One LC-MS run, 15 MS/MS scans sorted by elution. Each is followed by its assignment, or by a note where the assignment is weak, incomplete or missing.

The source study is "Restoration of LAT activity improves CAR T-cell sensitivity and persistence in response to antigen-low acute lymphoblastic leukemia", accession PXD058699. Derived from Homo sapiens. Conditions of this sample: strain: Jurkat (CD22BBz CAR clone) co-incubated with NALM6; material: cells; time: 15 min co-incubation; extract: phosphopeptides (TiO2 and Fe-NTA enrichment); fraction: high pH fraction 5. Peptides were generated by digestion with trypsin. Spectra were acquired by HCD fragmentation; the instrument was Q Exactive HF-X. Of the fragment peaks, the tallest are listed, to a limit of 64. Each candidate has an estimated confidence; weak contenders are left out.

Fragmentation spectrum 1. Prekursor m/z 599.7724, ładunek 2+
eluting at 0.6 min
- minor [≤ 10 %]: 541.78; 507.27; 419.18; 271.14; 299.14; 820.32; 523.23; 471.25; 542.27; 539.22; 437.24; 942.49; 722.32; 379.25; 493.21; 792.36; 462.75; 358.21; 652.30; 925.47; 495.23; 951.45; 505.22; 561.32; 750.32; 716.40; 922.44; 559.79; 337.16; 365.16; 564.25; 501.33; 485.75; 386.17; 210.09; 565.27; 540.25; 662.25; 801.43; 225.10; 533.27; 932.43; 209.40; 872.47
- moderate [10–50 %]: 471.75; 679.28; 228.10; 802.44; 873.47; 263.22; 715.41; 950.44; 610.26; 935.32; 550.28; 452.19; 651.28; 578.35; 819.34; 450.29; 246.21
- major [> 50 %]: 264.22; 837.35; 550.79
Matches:
1. SAS(+79.97)ASHQADIK(+4.03) (firm, 99%)
Molecular formula: C45H72[2H]4N15O21P; Calculated mass: 1197.5329 Da; Matched intensity: 71%
Identified fragments: SH internal (225.10), b3-H3PO4 (228.10), y2-H2O (246.21), y2 (264.22), b4-H3PO4 (299.14), HQA internal (337.16), y6²⁺ (358.21), y3 (379.25), b5-H3PO4 (386.17), b9-H3PO4²⁺ (419.18), y8²⁺ (437.24), y4 (450.29), HQAD internal (452.19), y9-H3PO4²⁺ (471.75), y10-H3PO4²⁺ (507.27), b6-H3PO4 (523.23), p-H3PO4²⁺ (550.79), y5-NH3 (561.32), y5 (578.35), b7-H3PO4 (651.28), y6 (715.41), b8-H3PO4 (722.32), y7 (802.44), b9-H3PO4 (837.35), y8 (873.47), b9 (935.32), y9-H3PO4 (942.49), b10-H3PO4 (950.44)

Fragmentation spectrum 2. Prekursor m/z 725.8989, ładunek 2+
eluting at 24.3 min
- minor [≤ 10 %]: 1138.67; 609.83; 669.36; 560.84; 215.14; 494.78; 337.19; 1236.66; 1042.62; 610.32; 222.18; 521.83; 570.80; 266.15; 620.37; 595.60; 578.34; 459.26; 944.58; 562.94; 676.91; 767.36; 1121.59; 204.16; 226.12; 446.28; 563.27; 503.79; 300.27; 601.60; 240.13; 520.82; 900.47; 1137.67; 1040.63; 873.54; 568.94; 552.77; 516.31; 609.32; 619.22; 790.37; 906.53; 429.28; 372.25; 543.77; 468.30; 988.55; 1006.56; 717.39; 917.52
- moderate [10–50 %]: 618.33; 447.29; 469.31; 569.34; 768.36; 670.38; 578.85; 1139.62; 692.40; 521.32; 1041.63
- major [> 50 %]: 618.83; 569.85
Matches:
1. ITPPAAK(+4.03)PGS(+79.97)PQAK(+4.03) (firm, 99%)
Molecular formula: C61H96[2H]8N17O21P; Calculated mass: 1449.7832 Da; Matched intensity: 74%
Identified fragments: y2-H2O (204.16), b2 (215.14), y2 (222.18), PQ internal (226.12), PAA internal (240.13), PPA internal (266.15), PPAA internal (337.19), PAAK(+4.03) internal (372.25), y4-H2O (429.28), y4 (447.29), PPAAK(+4.03) internal (469.31), y5-H3PO4 (516.31), y11-H3PO4²⁺ (521.32), y12-H3PO4²⁺ (569.85), y12-H2O²⁺ (609.83), y12-NH3²⁺ (610.32), y12²⁺ (618.83), y13-H3PO4²⁺ (620.37), y13²⁺ (669.36), y7-H3PO4 (670.38), p-H3PO4²⁺ (676.91), p-NH3²⁺ (717.39), y7 (768.36), y9-H3PO4 (873.54), y8 (900.47), b10-H3PO4 (906.53), y10-H3PO4 (944.58), y11-H3PO4 (1041.63), y11-H2O (1121.59), y12-H3PO4 (1138.67), y11 (1139.62), y12 (1236.66)

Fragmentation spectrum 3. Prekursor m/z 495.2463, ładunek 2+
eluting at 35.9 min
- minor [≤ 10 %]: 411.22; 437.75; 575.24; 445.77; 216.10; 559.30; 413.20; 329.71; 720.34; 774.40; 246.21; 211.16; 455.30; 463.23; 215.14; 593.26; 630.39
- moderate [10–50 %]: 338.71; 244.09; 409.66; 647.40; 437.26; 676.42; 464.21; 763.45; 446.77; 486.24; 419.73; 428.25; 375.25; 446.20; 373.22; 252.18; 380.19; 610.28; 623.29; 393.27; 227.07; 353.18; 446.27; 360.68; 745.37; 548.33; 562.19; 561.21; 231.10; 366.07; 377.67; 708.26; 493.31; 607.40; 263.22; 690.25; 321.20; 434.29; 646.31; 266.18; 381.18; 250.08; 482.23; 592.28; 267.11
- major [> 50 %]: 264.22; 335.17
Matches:
1. QSS(+79.97)LTEIK(+4.03) (good, 95%)
Molecular formula: C38H65[2H]4N10O18P; Calculated mass: 988.4780 Da; Matched intensity: 28%
Identified fragments: b2 (216.10), y2-H2O (246.21), y2 (264.22), y6-H3PO4²⁺ (338.71), b3-NH3 (366.07), y3-H2O (375.25), y3 (393.27), p-H2O²⁺ (486.24), y5 (607.40), y6-H3PO4 (676.42), b6-H2O (708.26), y7-H3PO4 (763.45), y6 (774.40)

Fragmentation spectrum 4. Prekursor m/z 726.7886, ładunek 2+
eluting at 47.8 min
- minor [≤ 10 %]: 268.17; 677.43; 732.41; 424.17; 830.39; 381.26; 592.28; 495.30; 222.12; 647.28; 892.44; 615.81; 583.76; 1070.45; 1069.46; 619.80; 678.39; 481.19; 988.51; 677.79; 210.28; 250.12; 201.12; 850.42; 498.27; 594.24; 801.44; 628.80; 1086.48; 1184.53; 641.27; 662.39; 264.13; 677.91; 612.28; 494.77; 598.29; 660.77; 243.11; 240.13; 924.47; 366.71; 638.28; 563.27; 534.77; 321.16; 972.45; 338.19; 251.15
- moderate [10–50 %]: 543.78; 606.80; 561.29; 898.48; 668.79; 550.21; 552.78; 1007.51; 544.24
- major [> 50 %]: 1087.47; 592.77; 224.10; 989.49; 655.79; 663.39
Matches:
1. TS(+79.97)PPC(+57.02)S(+79.97)PANLSR(+6.02) (fair, 80%)
2. T(+79.97)SPPC(+57.02)S(+79.97)PANLSR(+6.02) (speculative, 20%)
Identified fragments (top candidate): LS internal (201.12), y2-NH3 (251.15), y2 (268.17), y7-H3PO4²⁺ (366.71), y3 (381.26), y4 (495.30), y10-H3PO4²⁺ (543.78), y9²⁺ (544.24), y10-H2O²⁺ (583.76), y10²⁺ (592.77), y6 (663.39), y7-H3PO4 (732.41), y7 (830.39), y8-H3PO4 (892.44), y9-H3PO4 (989.49), y9-H2O (1069.46), y9-NH3 (1070.45), y9 (1087.47), y10 (1184.53)

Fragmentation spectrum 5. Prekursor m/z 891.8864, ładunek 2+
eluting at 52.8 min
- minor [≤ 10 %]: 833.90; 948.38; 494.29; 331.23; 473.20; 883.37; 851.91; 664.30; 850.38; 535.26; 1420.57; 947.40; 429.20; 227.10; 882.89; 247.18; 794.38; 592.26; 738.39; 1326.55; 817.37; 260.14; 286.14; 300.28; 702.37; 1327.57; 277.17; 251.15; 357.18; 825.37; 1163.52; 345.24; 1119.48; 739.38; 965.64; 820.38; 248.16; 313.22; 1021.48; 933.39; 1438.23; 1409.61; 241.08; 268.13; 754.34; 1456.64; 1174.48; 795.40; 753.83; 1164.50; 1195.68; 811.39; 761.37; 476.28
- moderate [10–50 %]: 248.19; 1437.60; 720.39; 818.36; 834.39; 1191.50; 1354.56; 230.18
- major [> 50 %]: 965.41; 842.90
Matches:
1. NR(+6.02)EEEWDPEYT(+79.97)PK(+4.03) (firm, 99%)
Molecular formula: C68[13C]6H102[2H]4N19O30P; Calculated mass: 1781.7543 Da; Matched intensity: 80%
Identified fragments: PE internal (227.10), y2-H2O (230.18), y2 (248.19), b2-NH3 (260.14), b2 (277.17), y3-H3PO4 (331.23), y3 (429.20), y4-H3PO4 (494.29), b4 (535.26), y4 (592.26), b5 (664.30), y6-H3PO4 (720.39), y6 (818.36), p-H3PO4²⁺ (842.90), b6 (850.38), p-H2O²⁺ (882.89), p-NH3²⁺ (883.37), y7 (933.39), b7-H2O (947.40), b7-NH3 (948.38), b7 (965.41), y8-H3PO4 (1021.48), y8 (1119.48), b9-NH3 (1174.48), b9 (1191.50), b10 (1354.56), b11-H3PO4 (1437.60)

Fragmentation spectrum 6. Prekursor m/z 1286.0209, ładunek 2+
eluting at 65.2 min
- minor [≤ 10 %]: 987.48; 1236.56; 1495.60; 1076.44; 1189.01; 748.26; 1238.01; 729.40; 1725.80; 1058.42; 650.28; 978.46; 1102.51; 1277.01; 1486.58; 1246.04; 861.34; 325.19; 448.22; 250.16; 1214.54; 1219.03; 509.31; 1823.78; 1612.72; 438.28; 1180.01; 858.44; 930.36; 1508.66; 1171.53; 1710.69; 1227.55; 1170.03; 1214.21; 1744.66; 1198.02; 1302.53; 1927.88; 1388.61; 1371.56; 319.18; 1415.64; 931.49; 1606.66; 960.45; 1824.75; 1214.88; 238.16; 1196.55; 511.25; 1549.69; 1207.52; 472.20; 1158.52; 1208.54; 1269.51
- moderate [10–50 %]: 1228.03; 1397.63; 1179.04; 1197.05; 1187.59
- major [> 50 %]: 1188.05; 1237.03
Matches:
1. SR(+6.02)S(+79.97)ESDLSQPES(+79.97)DEEGYALSGR(+6.02) (good, 90%)
2. SR(+6.02)SES(+79.97)DLSQPES(+79.97)DEEGYALSGR(+6.02) (speculative, 5%)
Molecular formula: C84[13C]12H153N29O49P2; Calculated mass: 2570.0250 Da; Matched intensity: 50%
Identified fragments (top candidate): y2 (238.16), b2 (250.16), b3-H3PO4 (319.18), y3 (325.19), y4 (438.28), b4-H3PO4 (448.22), y5 (509.31), b6-H3PO4 (650.28), y7 (729.40), b6 (748.26), y8 (858.44), b7 (861.34), b8-H2O (930.36), b9-H3PO4 (978.46), y9 (987.48), b9-H2O (1058.42), b9 (1076.44), y10 (1102.51), y11-H3PO4 (1171.53), p-H3PO4²⁺ (1237.03), y11 (1269.51), p-H2O²⁺ (1277.01), b11 (1302.53), b12-H3PO4 (1371.56), y13-H3PO4 (1397.63), b13-H3PO4 (1486.58), y13 (1495.60), y15-H3PO4 (1612.72), y15 (1710.69), y16-H3PO4 (1725.80), b15-H3PO4 (1744.66), y16 (1823.78)

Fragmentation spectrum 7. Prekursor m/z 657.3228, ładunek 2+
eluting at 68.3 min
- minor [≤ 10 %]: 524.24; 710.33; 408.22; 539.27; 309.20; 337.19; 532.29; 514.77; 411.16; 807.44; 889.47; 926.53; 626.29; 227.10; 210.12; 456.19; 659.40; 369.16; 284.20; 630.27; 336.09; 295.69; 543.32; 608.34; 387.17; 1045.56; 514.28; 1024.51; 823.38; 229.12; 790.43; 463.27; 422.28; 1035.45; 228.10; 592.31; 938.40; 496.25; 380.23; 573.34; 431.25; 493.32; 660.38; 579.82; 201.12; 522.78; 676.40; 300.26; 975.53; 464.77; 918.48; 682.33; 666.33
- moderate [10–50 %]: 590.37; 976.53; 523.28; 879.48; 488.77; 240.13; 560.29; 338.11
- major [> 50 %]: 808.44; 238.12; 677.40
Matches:
1. GLS(+79.97)PAMSPALQR(+6.02) (firm, 99%)
Molecular formula: C46[13C]6H91N16O19PS; Calculated mass: 1312.6306 Da; Matched intensity: 67%
Identified fragments: b3-H3PO4 (240.13), y2 (309.20), S(+79.97)PA internal (336.09), b4-H3PO4 (337.19), b3 (338.11), PAMS internal (387.17), b5-H3PO4 (408.22), y3 (422.28), y9²⁺ (488.77), y4 (493.32), y10-H3PO4²⁺ (523.28), b6-H3PO4 (539.27), y5-NH3 (573.34), y11-H3PO4²⁺ (579.82), y5 (590.37), p-H3PO4²⁺ (608.34), b7-H3PO4 (626.29), y6-H2O (659.40), y6-NH3 (660.38), y6 (677.40), y7-H2O (790.43), y7 (808.44), y8 (879.48), y9 (976.53), y10-H3PO4 (1045.56)

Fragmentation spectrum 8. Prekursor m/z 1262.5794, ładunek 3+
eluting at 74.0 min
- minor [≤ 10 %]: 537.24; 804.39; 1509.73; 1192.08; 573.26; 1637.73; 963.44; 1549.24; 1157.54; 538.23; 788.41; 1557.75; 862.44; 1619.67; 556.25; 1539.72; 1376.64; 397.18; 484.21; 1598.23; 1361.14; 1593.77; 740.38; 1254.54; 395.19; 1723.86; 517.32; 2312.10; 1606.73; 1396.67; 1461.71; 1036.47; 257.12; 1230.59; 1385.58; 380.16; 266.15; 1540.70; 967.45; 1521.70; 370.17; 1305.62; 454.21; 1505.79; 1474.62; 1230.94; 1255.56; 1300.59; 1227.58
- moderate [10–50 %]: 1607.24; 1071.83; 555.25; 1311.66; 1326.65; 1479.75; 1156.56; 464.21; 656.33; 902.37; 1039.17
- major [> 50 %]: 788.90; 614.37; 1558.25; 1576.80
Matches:
1. AGQGTSAPPEAS(+79.97)PTAAPESSTSFPPAPTSGMSHPPPAAR(+6.02) (good, 90%)
Molecular formula: C152[13C]6H244N45O59PS; Calculated mass: 3784.7136 Da; Matched intensity: 72%
Identified fragments: b3 (257.12), APP internal (266.15), APPE internal (395.19), b5-H2O (397.18), b6-H2O (484.21), y5 (517.32), b7-H2O (555.25), b7 (573.26), y6 (614.37), y13²⁺ (656.33), y15²⁺ (740.38), y16²⁺ (788.90), y17²⁺ (862.44), b11 (967.45), b12-H3PO4 (1036.47), y23²⁺ (1156.56), y24²⁺ (1192.08), y25²⁺ (1227.58), b15-H3PO4 (1305.62), y13 (1311.66), y27²⁺ (1326.65), y28-H3PO4²⁺ (1361.14), b16-H3PO4 (1376.64), b15-H2O (1385.58), y29-H3PO4²⁺ (1396.67), b16 (1474.62), y15 (1479.75), y31-H3PO4²⁺ (1509.73), y32-H3PO4²⁺ (1558.25), y16 (1576.80), y33-H3PO4²⁺ (1593.77), y32-H2O²⁺ (1598.23), y32²⁺ (1607.24), y17 (1723.86), y23 (2312.10)

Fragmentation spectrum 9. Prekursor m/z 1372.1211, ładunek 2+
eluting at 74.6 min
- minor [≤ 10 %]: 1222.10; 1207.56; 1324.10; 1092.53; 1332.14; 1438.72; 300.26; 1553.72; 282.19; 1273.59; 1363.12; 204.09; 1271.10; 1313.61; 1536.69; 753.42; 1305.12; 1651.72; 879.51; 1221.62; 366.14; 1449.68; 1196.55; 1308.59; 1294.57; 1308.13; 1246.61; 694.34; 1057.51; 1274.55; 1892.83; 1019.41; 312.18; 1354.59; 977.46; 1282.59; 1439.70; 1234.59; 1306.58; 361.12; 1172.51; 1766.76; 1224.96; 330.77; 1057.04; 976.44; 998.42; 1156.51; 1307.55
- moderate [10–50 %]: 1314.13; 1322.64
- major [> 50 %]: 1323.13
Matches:
1. SDISER(+6.02)PSVDDIES(+79.97)ETGSTGALETR(+6.02) (speculative, 35%)
2. SDISER(+6.02)PSVDDIESETGS(+79.97)TGALETR(+6.02) (speculative, 35%)
3. SDISER(+6.02)PSVDDIESET(+79.97)GSTGALETR(+6.02) (speculative, 20%)
Identified fragments (top candidate): y2 (282.19), b6 (694.34), y7 (753.42), y20-H3PO4²⁺ (1057.51), b10 (1092.53), b11 (1207.56), y23-H3PO4²⁺ (1222.10), y23²⁺ (1271.10), y12 (1294.57), p-H3PO4²⁺ (1323.13), p-H2O²⁺ (1363.12), y14-H3PO4 (1438.72), b13 (1449.68), y14 (1536.69), y15-H3PO4 (1553.72), y15 (1651.72), y16 (1766.76), b18-H3PO4 (1892.83)

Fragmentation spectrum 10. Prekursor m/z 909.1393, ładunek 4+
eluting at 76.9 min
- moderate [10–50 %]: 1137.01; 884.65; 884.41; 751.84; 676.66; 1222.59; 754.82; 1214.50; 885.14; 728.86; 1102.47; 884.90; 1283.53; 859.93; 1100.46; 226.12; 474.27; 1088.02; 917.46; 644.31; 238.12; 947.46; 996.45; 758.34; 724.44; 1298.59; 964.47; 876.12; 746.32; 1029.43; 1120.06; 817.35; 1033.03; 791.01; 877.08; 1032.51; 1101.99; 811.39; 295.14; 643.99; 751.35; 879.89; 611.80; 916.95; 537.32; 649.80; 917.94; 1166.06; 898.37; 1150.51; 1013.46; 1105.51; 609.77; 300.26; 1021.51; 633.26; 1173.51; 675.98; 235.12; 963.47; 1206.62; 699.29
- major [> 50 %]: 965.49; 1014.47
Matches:
1. TPQM(+15.99)HGTEMANS(+79.97)PQPPPLS(+79.97)PHPC(+57.02)DVVDEGVTK(+4.03) (fair, 80%)
2. TPQMHGTEM(+15.99)ANS(+79.97)PQPPPLS(+79.97)PHPC(+57.02)DVVDEGVTK(+4.03) (speculative, 10%)
Identified fragments (top candidate): y5 (537.32), y11²⁺ (611.80), y17³⁺ (644.31), y18³⁺ (676.66), y13²⁺ (728.86), b14-H3PO4²⁺ (754.82), p-H3PO4⁴⁺ (884.65), p-H3PO4⁴⁺ M+1 (884.90), p-H3PO4⁴⁺ M+2 (885.14), b8 (898.37), y17-H3PO4²⁺ (916.95), y17-H3PO4²⁺ M+1 (917.46), y9 (965.49), y18²⁺ (1014.47), b9 (1029.43), b10 (1100.46), b11 (1214.50), y11 (1222.59), b12-H3PO4 (1283.53)

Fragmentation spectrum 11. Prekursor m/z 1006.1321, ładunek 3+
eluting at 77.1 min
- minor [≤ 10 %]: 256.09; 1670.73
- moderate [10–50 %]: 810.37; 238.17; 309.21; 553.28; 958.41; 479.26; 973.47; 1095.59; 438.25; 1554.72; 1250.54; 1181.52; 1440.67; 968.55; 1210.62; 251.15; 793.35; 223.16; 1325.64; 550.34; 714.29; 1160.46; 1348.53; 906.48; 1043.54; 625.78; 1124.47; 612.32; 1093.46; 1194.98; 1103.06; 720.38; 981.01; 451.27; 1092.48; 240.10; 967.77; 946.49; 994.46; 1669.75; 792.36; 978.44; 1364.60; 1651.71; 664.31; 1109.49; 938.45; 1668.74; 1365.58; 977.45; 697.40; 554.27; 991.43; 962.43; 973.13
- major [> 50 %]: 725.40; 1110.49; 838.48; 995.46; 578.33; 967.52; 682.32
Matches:
1. HISESC(+57.02)PFPS(+79.97)PGGQLAEVHSVSPEQGAK(+4.03) (good, 90%)
Molecular formula: C126H191[2H]4N36O46PS; Calculated mass: 3015.3736 Da; Matched intensity: 14%
Identified fragments: a2 (223.16), b2 (251.15), b6 (714.29), y7 (720.38), y9 (906.48), b18-H3PO4²⁺ (938.45), b8 (958.41), p-H3PO4³⁺ (973.47), y20-H3PO4²⁺ (981.01), y10 (1043.54), y22-H3PO4²⁺ (1103.06)

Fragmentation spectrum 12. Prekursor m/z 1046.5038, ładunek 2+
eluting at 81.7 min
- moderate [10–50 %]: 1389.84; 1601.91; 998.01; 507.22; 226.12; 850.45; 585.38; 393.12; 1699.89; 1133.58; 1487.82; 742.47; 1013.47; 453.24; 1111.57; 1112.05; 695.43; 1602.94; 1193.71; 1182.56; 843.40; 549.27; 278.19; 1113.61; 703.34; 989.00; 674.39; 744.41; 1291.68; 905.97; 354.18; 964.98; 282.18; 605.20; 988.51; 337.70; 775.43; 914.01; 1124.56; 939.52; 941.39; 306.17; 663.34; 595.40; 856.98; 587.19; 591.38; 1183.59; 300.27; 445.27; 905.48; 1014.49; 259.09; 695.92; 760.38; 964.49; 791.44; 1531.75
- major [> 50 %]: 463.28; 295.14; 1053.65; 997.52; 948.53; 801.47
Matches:
1. S(+79.97)PQPDPVGT(+79.97)PTIFK(+4.03)PQSK(+4.03) (good, 90%)
Molecular formula: C87H132[2H]8N22O33P2; Calculated mass: 2090.9931 Da; Matched intensity: 58%
Identified fragments: PQ internal (226.12), b3-H3PO4 (295.14), b3 (393.12), y4-H2O (445.27), y4 (463.28), b5-H3PO4 (507.22), b5-H2O (587.19), PTIFK(+4.03) internal (591.38), y5 (595.40), b5 (605.20), y13-H3PO4²⁺ (695.43), b7-H3PO4 (703.34), y6 (742.47), y13²⁺ (744.41), y15-H3PO4²⁺ (801.47), y15²⁺ (850.45), y16-H2O²⁺ (905.48), y16-NH3²⁺ (905.97), y17-H3PO4²⁺ (914.01), b9-H3PO4 (941.39), p-H3PO4²⁺ (997.52), y9 (1053.65), y11-H3PO4 (1193.71), y11 (1291.68), y13-H3PO4 (1389.84), y13 (1487.82), b14-H3PO4 (1531.75), y15-H3PO4 (1601.91), y15 (1699.89)

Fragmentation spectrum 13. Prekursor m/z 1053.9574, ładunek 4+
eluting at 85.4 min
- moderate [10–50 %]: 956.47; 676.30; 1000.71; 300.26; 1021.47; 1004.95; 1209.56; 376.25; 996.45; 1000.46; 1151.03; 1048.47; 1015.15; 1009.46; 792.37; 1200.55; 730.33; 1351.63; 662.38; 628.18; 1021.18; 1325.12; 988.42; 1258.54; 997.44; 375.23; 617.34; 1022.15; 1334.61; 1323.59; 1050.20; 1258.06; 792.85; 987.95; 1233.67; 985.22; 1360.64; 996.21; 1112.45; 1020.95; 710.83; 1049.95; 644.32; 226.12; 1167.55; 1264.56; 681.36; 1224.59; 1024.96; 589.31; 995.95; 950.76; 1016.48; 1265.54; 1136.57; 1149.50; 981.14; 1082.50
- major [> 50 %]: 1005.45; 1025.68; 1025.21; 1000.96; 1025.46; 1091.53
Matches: unknown

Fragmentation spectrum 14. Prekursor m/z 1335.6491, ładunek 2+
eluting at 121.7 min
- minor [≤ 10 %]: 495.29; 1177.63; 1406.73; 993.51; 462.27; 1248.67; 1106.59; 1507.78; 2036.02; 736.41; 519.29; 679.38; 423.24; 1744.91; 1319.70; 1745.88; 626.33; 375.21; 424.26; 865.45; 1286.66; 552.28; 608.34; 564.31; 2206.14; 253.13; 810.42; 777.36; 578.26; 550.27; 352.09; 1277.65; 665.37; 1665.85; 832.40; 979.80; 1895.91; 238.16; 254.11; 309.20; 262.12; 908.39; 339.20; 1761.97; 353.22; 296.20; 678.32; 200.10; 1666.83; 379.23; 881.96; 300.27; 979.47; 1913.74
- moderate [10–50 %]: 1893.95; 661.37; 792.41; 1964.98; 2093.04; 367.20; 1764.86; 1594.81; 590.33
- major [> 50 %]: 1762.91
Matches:
1. PSS(+79.97)LLGAAMPASTSAAALQEALENAGR(+6.02) (tentative, 60%)
2. PS(+79.97)SLLGAAMPASTSAAALQEALENAGR(+6.02) (tentative, 40%)
Identified fragments (top candidate): GAA internal (200.10), y2 (238.16), b3-H3PO4 (254.11), y3 (309.20), b3 (352.09), b4-H3PO4 (367.20), y4 (423.24), a5 (550.27), y5 (552.28), b5 (578.26), b7-H3PO4 (608.34), y6 (665.37), b8-H3PO4 (679.38), y7 (736.41), b8 (777.36), b9-H3PO4 (810.42), y8 (865.45), y18²⁺ (881.96), b9 (908.39), y9 (993.51), y10 (1106.59), y11 (1177.63), y12 (1248.67), p-H3PO4²⁺ (1286.66), y13 (1319.70), y14 (1406.73), y15 (1507.78), y16 (1594.81), y17 (1665.85), y18-H2O (1744.91), y18-NH3 (1745.88), y18 (1762.91), y19 (1893.95), y20 (1964.98), y21 (2036.02), y22 (2093.04), y23 (2206.14)

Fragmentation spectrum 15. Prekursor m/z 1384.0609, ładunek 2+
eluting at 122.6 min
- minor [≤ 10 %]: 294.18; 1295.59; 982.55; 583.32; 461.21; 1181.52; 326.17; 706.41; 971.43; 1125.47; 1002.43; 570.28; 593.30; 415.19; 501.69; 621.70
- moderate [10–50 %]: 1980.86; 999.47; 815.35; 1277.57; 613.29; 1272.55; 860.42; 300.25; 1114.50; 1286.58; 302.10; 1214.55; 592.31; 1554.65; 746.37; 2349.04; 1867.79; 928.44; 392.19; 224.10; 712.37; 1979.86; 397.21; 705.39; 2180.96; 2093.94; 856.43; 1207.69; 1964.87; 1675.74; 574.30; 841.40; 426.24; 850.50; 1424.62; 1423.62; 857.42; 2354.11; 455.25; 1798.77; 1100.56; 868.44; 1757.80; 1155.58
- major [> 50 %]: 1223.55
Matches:
1. GS(+79.97)PPASILS(+79.97)EDEFYDALSDSESER(+6.02) (good, 85%)
2. GSPPAS(+79.97)ILS(+79.97)EDEFYDALSDSESER(+6.02) (speculative, 15%)
Molecular formula: C104[13C]6H167N27O52P2; Calculated mass: 2766.0930 Da; Matched intensity: 28%
Identified fragments (top candidate): b3-H3PO4 (224.10), b5-H3PO4 (392.19), y3 (397.21), b7-H3PO4 (592.31), y5 (613.29), b8-H3PO4 (705.39), y7 (815.35), y8 (928.44), y9 (999.47), y10 (1114.50), y11 (1277.57), y12 (1424.62), y17-H3PO4 (1979.86)